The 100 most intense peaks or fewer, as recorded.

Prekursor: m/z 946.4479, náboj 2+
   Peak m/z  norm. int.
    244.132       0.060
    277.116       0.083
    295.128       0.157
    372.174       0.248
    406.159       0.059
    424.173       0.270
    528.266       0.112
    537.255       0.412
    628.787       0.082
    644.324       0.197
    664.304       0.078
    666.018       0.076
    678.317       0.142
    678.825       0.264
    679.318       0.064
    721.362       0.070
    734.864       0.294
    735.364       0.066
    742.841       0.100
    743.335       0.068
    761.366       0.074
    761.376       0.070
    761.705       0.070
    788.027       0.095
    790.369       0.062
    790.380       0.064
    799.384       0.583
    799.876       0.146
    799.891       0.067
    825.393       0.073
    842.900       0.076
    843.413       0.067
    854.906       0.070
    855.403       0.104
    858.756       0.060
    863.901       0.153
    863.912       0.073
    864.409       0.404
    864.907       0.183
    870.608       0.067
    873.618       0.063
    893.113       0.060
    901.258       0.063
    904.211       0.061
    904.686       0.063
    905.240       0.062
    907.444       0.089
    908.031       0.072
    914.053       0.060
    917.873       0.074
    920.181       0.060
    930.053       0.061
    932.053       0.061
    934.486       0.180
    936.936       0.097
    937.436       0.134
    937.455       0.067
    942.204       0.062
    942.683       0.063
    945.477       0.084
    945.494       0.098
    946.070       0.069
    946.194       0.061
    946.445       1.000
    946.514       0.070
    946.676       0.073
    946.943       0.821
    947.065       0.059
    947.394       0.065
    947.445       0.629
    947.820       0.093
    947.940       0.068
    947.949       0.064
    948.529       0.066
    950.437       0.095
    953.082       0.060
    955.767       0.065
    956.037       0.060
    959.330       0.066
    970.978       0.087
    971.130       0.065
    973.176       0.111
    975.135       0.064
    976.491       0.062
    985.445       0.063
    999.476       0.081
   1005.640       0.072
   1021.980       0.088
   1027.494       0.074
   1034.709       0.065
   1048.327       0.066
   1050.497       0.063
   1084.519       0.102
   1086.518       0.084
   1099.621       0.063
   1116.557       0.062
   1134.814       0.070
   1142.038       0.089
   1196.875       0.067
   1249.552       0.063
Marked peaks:
  295.128 y(2)
  424.173 y(3)
  537.255 y(4)
  907.444 y(8)
  825.393 y(15)++
  372.174 b(3)
  644.324 b(6)
  985.445 b(9)
  1084.519 b(10)
  628.787 b(12)++
  678.317 b(13)++
  734.864 b(14)++
  799.384 b(15)++
  863.901 b(16)++
  277.116 y(2)-H2O
  406.159 y(3)-H2O
  790.369 y(7)-H2O
  790.380 b(15)-H2O++
  854.906 b(16)-H2O++
  855.403 b(16)-NH3++
  937.436 prec-H2O++
  946.445 prec++
  735.364 b(14)++ M+1
  799.891 b(15)++ M+1
  946.943 prec++ M+1
  947.445 prec++ M+2
  947.940 prec++ M+3
  947.949 prec++ M+3
Peptide: IEEGSKPEDVDGVLEEF
Confidence: confident, 99%
Other possibilities: none
Molecular formula: C82H126N18O33; Mass error: +4.1 ppm; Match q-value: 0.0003; Protein's organism: Mus musculus

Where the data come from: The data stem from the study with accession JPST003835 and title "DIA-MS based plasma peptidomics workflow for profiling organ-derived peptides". The analysed material came from Mus musculus. Sample conditions: material: kidney; extract: endogenous peptide extract. Which protease was used? None; the peptides were measured undigested. Data acquired on timsTOF HT.